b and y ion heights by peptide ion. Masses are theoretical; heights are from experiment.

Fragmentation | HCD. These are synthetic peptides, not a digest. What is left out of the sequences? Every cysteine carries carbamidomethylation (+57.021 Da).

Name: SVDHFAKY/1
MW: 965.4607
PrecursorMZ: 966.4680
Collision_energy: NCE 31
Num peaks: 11
182.081 2 y1
302.135 3 b3
310.176 9 y2
381.213 5 y3
439.194 100 b4
528.282 14 y4
586.262 96 b5
657.299 61 b6
665.341 22 y5
780.367 6 y6
785.394 17 b7

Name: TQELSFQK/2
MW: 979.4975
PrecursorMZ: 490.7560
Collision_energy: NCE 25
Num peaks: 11
147.113 6 y1
230.114 50 b2
275.171 5 y2
359.156 13 b3
422.240 7 y3
440.232 6 y7^2
472.240 3 b4
509.272 21 y4
622.356 26 y5
751.398 100 y6
879.457 4 y7

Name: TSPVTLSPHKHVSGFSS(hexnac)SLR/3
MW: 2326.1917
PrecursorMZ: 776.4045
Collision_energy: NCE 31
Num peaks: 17
189.087 25 b2
385.208 5 b4
450.227 5 y6^2
599.340 5 b6
665.346 5 y4
752.378 7 y5
772.894 8 y12^2
821.421 33 y13^2
864.937 25 y14^2
920.484 5 b9
921.479 21 y15^2
956.468 24 y7
972.003 100 y16^2
1021.537 32 y17^2
1043.500 53 y8
1070.063 45 y18^2
1279.628 10 y10

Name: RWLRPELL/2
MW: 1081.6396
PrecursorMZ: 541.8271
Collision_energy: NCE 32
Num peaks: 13
132.102 22 y1
245.186 19 y2
306.690 23 b4^2
343.188 5 b2
355.216 3 b5^2
419.738 100 b6^2
456.272 18 b3
471.281 28 y4
476.280 26 b7^2
612.373 16 b4
627.382 10 y5
740.466 27 y6
926.546 63 y7

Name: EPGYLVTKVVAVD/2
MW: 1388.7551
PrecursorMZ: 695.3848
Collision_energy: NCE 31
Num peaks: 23
134.045 12 y1
227.103 8 b2
233.113 100 y2
284.124 11 b3
304.150 20 y3
403.219 11 y4
444.745 3 b8^2
447.187 17 b4
543.813 3 b10^2
560.271 18 b5
579.332 8 b11^2
628.866 2 b12^2
630.864 6 y12^2
659.340 17 b6
731.430 62 y7
760.388 5 b7
830.498 49 y8
888.483 5 b8
943.582 35 y9
987.551 14 b9
1086.619 11 b10
1157.656 12 b11
1163.667 8 y11

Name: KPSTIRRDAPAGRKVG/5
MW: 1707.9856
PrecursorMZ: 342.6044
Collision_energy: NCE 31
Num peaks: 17
157.097 4 b3^2
175.108 3 y2
294.185 2 y6^2
303.203 2 y3
342.711 16 y7^2
378.230 6 y8^2
394.899 2 y11^3
414.235 10 b4
417.570 3 b12^3
466.276 9 y13^3
469.604 27 b13^3
495.287 100 y14^3
513.794 1 y10^2
516.325 10 y5
587.362 14 y6
684.415 15 y7
755.452 11 y8

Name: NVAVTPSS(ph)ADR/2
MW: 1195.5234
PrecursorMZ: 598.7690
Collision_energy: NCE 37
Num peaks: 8
175.119 54 y1
214.119 100 b2
285.156 73 b3
356.637 9 y6^2
361.183 9 y3
712.266 16 y6
813.314 7 y7
983.419 11 y9

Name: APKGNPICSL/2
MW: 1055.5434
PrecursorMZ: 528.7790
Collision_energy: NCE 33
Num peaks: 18
132.102 53 y1
169.097 15 b2
219.134 84 y2
283.158 26 b6^2
297.192 10 b3
339.700 9 b7^2
354.214 8 b4
379.165 59 y3
419.716 7 b8^2
468.257 100 b5
493.260 4 y9^2
565.309 25 b6
589.301 17 y5
678.393 96 b7
838.424 38 b8
888.461 6 y8
925.456 17 b9
985.514 5 y9

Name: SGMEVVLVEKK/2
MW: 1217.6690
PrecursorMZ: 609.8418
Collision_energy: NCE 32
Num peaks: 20
145.061 9 b2
147.113 29 y1
275.208 42 y2
276.101 34 b3
404.250 32 y3
405.144 55 b4
407.773 3 y7^2
472.295 8 y8^2
503.319 33 y4
504.212 28 b5
537.815 21 y9^2
566.326 13 y10^2
603.281 14 b6
616.403 58 y5
715.471 100 y6
716.365 5 b7
814.540 82 y7
943.582 63 y8
1074.623 9 y9
1131.644 2 y10

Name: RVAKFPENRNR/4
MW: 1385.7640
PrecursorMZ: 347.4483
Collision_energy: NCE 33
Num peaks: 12
175.119 24 y1
256.177 13 b2
262.472 4 y6^3
280.157 22 y4^2
289.162 5 y2
301.692 8 b5^2
327.214 24 b3
344.678 13 y5^2
393.204 100 y6^2
455.309 42 b4
466.738 19 y7^2
688.349 3 y5

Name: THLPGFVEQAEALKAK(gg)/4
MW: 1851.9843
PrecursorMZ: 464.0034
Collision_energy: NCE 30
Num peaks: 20
239.114 30 b2
261.156 15 y1
322.708 2 y5^2
327.174 3 b6^2
332.193 21 y2
352.198 61 b3
376.708 3 b7^2
449.251 8 b4
460.288 33 y3
486.777 2 y8^2
505.259 4 b9^2
506.272 38 b5
551.299 2 y9^2
573.372 26 y4
644.409 35 y5
653.341 100 b6
752.409 20 b7
773.452 21 y6
844.489 23 y7
881.452 3 b8

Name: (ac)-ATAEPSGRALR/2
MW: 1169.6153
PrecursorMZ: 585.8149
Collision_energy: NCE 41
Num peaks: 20
175.119 64 y1
215.103 85 b2
286.140 40 b3
286.685 4 y5^2
288.203 5 y2
330.201 1 y6^2
359.240 15 y3
378.727 100 y7^2
415.182 4 b4
443.249 6 y8^2
478.767 10 y9^2
529.291 12 y10^2
572.363 2 y5
659.395 4 y6
756.448 39 y7
812.390 7 b8
883.427 6 b9
885.490 5 y8
956.527 5 y9
996.511 6 b10

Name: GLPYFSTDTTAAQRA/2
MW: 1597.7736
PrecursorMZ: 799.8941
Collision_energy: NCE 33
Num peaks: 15
171.113 6 b2
246.156 6 y2
268.166 16 b3
374.215 6 y3
445.252 15 y4
516.289 13 y5
617.337 11 y6
714.841 43 y13^2
718.384 31 y7
833.411 26 y8
934.459 35 y9
1021.491 100 y10
1168.559 94 y11
1331.623 24 y12
1428.675 12 y13

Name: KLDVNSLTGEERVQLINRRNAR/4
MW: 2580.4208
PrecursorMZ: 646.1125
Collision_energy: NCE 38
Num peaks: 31
175.119 60 y1
242.186 13 b2
246.156 20 y2
258.654 2 y4^2
336.704 7 y5^2
357.213 18 b3
360.199 13 y3
450.268 4 y7^2
456.282 7 b4
465.952 4 y11^3
508.966 20 y12^3
516.300 7 y4
570.987 4 y14^3
599.335 4 b16^3
604.670 13 y15^3
620.373 7 y10^2
637.350 4 b17^3
642.364 27 y16^3
657.357 18 b6
671.375 22 y17^3
689.383 16 b18^3
709.389 47 y18^3
742.412 62 y19^3
780.755 100 y20^3
785.415 4 b14^2
818.449 60 y21^3
855.977 7 y14^2
898.499 20 b16^2
906.501 7 y15^2
955.521 7 b17^2
1063.580 7 y18^2